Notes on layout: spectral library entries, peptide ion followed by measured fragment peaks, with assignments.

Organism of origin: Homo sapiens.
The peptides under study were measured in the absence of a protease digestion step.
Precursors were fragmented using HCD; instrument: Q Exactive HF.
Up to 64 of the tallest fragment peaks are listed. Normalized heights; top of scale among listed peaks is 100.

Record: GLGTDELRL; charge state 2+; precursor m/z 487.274
```text
  Masse 70.066 Int. 71
  Masse 72.082 Int. 38
  Masse 74.061 Int. 14 (Imm-T)
  Masse 84.046 Int. 5 (Imm-E-H2O)
  Masse 84.082 Int. 14
  Masse 86.098 Int. 87 (Imm-L/I)
  Masse 102.056 Int. 9 (Imm-E)
  Masse 113.072 Int. 3
  Masse 118.087 Int. 3
  Masse 120.082 Int. 9
  Masse 123.118 Int. 3
  Masse 129.104 Int. 23
  Masse 131.083 Int. 6 (internal GT-CO)
  Masse 132.103 Int. 33 (y1)
  Masse 143.119 Int. 100 (a2)
  Masse 155.083 Int. 3
  Masse 159.078 Int. 6 (internal GT)
  Masse 171.114 Int. 26 (b2)
  Masse 173.094 Int. 15
  Masse 175.109 Int. 4
  Masse 183.150 Int. 3
  Masse 187.146 Int. 4
  Masse 189.089 Int. 10 (internal TD-CO)
  Masse 199.109 Int. 3
  Masse 201.089 Int. 20
  Masse 201.125 Int. 3
  Masse 202.109 Int. 4
  Masse 203.104 Int. 6
  Masse 213.447 Int. 8
  Masse 215.141 Int. 6 (internal EL-CO)
  Masse 217.084 Int. 10 (internal TD)
  Masse 227.105 Int. 12
  Masse 228.136 Int. 6 (b3)
  Masse 233.152 Int. 10
  Masse 243.135 Int. 3 (internal EL)
  Masse 260.199 Int. 5
  Masse 263.141 Int. 84
  Masse 272.127 Int. 4
  Masse 288.206 Int. 4 (y2)
  Masse 298.180 Int. 4
  Masse 300.158 Int. 4
  Masse 341.149 Int. 23
  Masse 393.215 Int. 12 (y7-H2O^2)
  Masse 401.291 Int. 7 (y3)
  Masse 405.176 Int. 5
  Masse 412.185 Int. 5
  Masse 412.221 Int. 8
  Masse 440.217 Int. 9
  Masse 454.710 Int. 4
  Masse 468.870 Int. 8
  Masse 470.874 Int. 5
  Masse 478.269 Int. 9 (p-H2O^2)
  Masse 483.260 Int. 5
  Masse 488.878 Int. 14
  Masse 511.255 Int. 6
  Masse 530.334 Int. 11 (y4)
  Masse 541.340 Int. 5
  Masse 640.408 Int. 4
  Masse 645.362 Int. 15 (y5)
  Masse 690.345 Int. 4
  Masse 723.442 Int. 4
  Masse 746.412 Int. 6 (y6)
  Masse 785.422 Int. 7 (y7-H2O)
  Masse 803.432 Int. 40 (y7)
```
Confidence in the match: 99%

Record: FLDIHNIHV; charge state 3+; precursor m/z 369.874
```text
  Masse 81.071 Int. 5
  Masse 84.082 Int. 2
  Masse 86.098 Int. 30 (Imm-L/I)
  Masse 87.045 Int. 2
  Masse 89.061 Int. 9
  Masse 102.093 Int. 2
  Masse 103.056 Int. 2
  Masse 104.072 Int. 2
  Masse 110.073 Int. 29 (Imm-H)
  Masse 111.045 Int. 2
  Masse 113.061 Int. 3
  Masse 118.088 Int. 3 (y1)
  Masse 120.082 Int. 100 (Imm-F)
  Masse 122.082 Int. 3
  Masse 123.118 Int. 17
  Masse 133.087 Int. 7
  Masse 143.095 Int. 15
  Masse 145.051 Int. 3
  Masse 149.046 Int. 2
  Masse 155.072 Int. 3
  Masse 156.103 Int. 2
  Masse 164.109 Int. 12
  Masse 167.057 Int. 3
  Masse 182.047 Int. 2
  Masse 184.135 Int. 5
  Masse 195.125 Int. 2
  Masse 201.125 Int. 11 (internal LD-CO)
  Masse 202.109 Int. 12
  Masse 206.120 Int. 3
  Masse 215.117 Int. 2
  Masse 229.120 Int. 4 (internal LD)
  Masse 233.167 Int. 9 (a2)
  Masse 237.634 Int. 3
  Masse 243.149 Int. 2 (b2-H2O)
  Masse 245.152 Int. 3
  Masse 251.152 Int. 3 (internal IH)
  Masse 251.632 Int. 2
  Masse 252.112 Int. 3 (internal HN)
  Masse 255.147 Int. 8 (y2)
  Masse 257.250 Int. 4
  Masse 284.188 Int. 3
  Masse 284.686 Int. 5
  Masse 294.178 Int. 2
  Masse 300.064 Int. 3
  Masse 302.112 Int. 2
  Masse 310.172 Int. 13 (y5^2)
  Masse 324.066 Int. 2
  Masse 343.178 Int. 2
  Masse 346.154 Int. 2
  Masse 347.186 Int. 2
  Masse 351.691 Int. 4
  Masse 353.126 Int. 3
  Masse 365.196 Int. 6 (internal IHN)
  Masse 366.714 Int. 6 (y6^2)
  Masse 384.738 Int. 2
  Masse 408.234 Int. 4
  Masse 424.228 Int. 6 (y7^2)
  Masse 480.224 Int. 2 (internal DIHN)
  Masse 480.771 Int. 4 (y8^2)
  Masse 482.276 Int. 4 (y4)
  Masse 485.291 Int. 2
  Masse 593.309 Int. 4
  Masse 619.336 Int. 5 (y5)
  Masse 706.393 Int. 2
```
Confidence in the match: 99%

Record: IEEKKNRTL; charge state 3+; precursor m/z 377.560
```text
  Masse 84.046 Int. 6 (Imm-E-H2O)
  Masse 84.082 Int. 36 (Imm-K-NH3)
  Masse 86.098 Int. 100 (Imm-L/I)
  Masse 102.056 Int. 8 (Imm-E)
  Masse 104.072 Int. 9
  Masse 110.073 Int. 5
  Masse 115.088 Int. 4
  Masse 120.082 Int. 7
  Masse 122.083 Int. 11
  Masse 126.056 Int. 4
  Masse 129.104 Int. 72
  Masse 132.103 Int. 3 (y1)
  Masse 148.062 Int. 3
  Masse 154.088 Int. 10
  Masse 155.083 Int. 3
  Masse 159.078 Int. 3
  Masse 159.114 Int. 3
  Masse 166.074 Int. 3
  Masse 171.078 Int. 4
  Masse 172.098 Int. 4
  Masse 189.089 Int. 8
  Masse 189.125 Int. 3
  Masse 197.131 Int. 5
  Masse 200.141 Int. 3
  Masse 201.125 Int. 4
  Masse 215.141 Int. 8 (a2)
  Masse 215.210 Int. 5
  Masse 217.084 Int. 3
  Masse 225.100 Int. 10
  Masse 226.157 Int. 7
  Masse 240.137 Int. 6
  Masse 243.136 Int. 4 (b2)
  Masse 254.152 Int. 3
  Masse 255.156 Int. 4
  Masse 257.152 Int. 3
  Masse 257.200 Int. 3 (internal KK)
  Masse 275.995 Int. 4
  Masse 291.705 Int. 3
  Masse 359.187 Int. 3
  Masse 362.196 Int. 5
  Masse 379.223 Int. 3
  Masse 380.249 Int. 11 (y6^2)
  Masse 392.732 Int. 3
  Masse 400.211 Int. 3
  Masse 400.712 Int. 3
  Masse 435.766 Int. 13 (y7-H2O^2)
  Masse 442.270 Int. 4
  Masse 443.744 Int. 8
  Masse 444.771 Int. 8 (y7^2)
  Masse 448.250 Int. 3
  Masse 452.751 Int. 4
  Masse 456.755 Int. 6
  Masse 457.255 Int. 12
  Masse 465.235 Int. 3
  Masse 491.282 Int. 3 (b8-H2O^2)
  Masse 491.776 Int. 6 (b8-NH3^2)
  Masse 500.287 Int. 38 (internal EKKN)
  Masse 503.298 Int. 11 (y4)
  Masse 509.292 Int. 28 (y8^2)
  Masse 512.772 Int. 3
  Masse 521.776 Int. 7
  Masse 529.305 Int. 5
  Masse 631.393 Int. 11 (y5)
  Masse 759.489 Int. 3 (y6)
```
Confidence in the match: 99%